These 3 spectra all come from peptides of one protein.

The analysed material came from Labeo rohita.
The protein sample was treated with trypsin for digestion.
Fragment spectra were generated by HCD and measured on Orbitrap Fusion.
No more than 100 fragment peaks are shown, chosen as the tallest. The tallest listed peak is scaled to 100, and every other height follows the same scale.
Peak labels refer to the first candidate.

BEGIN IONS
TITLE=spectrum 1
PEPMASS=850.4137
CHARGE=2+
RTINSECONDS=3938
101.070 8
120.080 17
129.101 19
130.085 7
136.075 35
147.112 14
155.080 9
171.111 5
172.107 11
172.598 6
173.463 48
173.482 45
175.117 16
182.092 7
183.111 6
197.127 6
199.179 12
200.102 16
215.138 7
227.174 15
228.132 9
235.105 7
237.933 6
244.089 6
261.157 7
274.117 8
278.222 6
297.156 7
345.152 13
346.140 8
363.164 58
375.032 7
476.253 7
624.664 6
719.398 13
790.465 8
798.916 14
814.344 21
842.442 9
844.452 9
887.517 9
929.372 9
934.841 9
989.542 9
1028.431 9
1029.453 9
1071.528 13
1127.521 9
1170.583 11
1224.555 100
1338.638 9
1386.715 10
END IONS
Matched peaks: y1 +R (175.117); y6 (814.344); y7 +D (929.372); y8 +V (1028.431); y9 +V (1127.521); y10 +P (1224.555); b2 +QA (200.102); b3 +Y (363.164); b4 +L (476.253); b2-18 (182.092); b3-18 (345.152); b3-17 (346.140); a1 (101.070); a2 (172.107); int(PV) (197.127); int(AY) (235.105); imm Y (136.075)
Possible sequences:
1. QAYLPVVDYNTC(+57.02)TR (confidence 99%)

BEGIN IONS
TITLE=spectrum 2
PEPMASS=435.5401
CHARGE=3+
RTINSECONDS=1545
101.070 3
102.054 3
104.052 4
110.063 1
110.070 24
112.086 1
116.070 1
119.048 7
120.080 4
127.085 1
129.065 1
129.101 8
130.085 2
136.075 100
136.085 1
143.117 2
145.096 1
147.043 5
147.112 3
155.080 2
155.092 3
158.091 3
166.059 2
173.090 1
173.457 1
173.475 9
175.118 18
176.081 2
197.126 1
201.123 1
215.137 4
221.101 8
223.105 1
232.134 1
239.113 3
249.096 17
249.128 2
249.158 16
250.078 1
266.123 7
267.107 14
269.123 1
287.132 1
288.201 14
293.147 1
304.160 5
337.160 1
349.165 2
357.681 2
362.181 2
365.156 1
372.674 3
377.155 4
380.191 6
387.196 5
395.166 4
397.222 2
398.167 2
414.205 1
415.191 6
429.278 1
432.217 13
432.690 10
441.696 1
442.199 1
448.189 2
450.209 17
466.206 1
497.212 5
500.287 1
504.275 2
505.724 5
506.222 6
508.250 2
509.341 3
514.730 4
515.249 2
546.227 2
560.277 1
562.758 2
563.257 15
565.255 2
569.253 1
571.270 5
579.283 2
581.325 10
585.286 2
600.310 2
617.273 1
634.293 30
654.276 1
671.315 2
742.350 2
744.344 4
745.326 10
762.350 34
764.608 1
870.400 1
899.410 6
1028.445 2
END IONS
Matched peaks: y1 +R (175.118); y2 +E (304.160); y3 +Q (432.217); y4 +M (563.257); y5 +A (634.293); y6 +Q (762.350); y7 +H (899.410); y7^2+ (450.209); y8 +E (1028.445); y8^2+ (514.730); y9^2+ +L (571.270); b5 (671.315); b6 +A (742.350); y1-17 (158.091); y2-17 (287.132); y3-18 (414.205); y3-17 (415.191); y4-17 (546.227); y5-17 (617.273); y6-18 (744.344); y6-17 (745.326); y6-18^2+ (372.674); y7-17^2+ (441.696); y8-18^2+ (505.724); y9-17^2+ (562.758); a2 (249.158); int(EH-28) (239.113); int(EH-18) (249.096); int(HQ) (266.123); int(EH) (267.107); int(HQA) (337.160); int(LEH-18) (362.181); int(EHQ-18) (377.155); int(LEH) (380.191); int(EHQ) (395.166); int(LEHQ) (508.250); imm Q (101.070); imm E (102.054); imm M (104.052); imm H (110.070); imm R-17 (112.086); imm Y (136.075); y7-17^2+ 13C (442.199); y8-18^2+ 13C (506.222)
Possible sequences:
1. YLEHQAMQER (confidence 99%)

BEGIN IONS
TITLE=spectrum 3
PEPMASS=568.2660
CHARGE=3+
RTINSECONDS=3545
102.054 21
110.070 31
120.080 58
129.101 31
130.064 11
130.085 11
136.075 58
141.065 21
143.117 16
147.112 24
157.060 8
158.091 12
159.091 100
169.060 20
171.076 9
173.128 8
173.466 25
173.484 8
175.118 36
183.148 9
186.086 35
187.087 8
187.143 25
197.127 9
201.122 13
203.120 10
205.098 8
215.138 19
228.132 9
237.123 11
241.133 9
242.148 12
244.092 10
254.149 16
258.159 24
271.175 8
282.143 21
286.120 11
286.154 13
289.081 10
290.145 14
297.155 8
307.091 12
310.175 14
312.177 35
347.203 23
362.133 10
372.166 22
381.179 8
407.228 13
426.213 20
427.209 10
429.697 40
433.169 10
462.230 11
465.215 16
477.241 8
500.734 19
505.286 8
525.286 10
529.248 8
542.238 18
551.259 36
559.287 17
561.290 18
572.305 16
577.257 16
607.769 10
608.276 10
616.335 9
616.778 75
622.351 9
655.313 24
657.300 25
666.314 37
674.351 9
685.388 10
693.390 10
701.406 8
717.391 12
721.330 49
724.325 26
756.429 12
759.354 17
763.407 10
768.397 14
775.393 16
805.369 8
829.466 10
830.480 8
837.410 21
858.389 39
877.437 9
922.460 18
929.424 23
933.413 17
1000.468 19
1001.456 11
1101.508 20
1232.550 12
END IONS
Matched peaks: y1 +R (175.118); y3 +TA (347.203); y4 +D (462.230); y6 +C(+57.02)V (721.330); y7 +H (858.389); y7^2+ (429.697); y8 +A (929.424); y8^2+ (465.215); y9 +A (1000.468); y9^2+ (500.734); y10 +T (1101.508); y10^2+ (551.259); y11 +M (1232.550); y11^2+ (616.778); y12^2+ +V (666.314); y13^2+ +W (759.354); b2 +AN (186.086); b3 +W (372.166); y11-18^2+ (607.769); y12-18^2+ (657.300); b2-17 (169.060); a2 (158.091); int(WV-28) (258.159); int(WV) (286.154); imm H (110.070); imm W (159.091); b2 13C (187.087); y11-18^2+ 13C (608.276)
Possible sequences:
1. ANWVMTAAHC(+57.02)VDTAR (confidence 99%)

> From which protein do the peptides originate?
pancreatic elastase (ROHU_002227, A0A498NIE7).

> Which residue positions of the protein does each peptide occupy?
YLEHQAMQER (20-29), ANWVMTAAHCVDTAR (66-80), QAYLPVVDYNTCTR (176-189).

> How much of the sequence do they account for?
The sequence coverage is 39 of 266 residues, equal to 15%.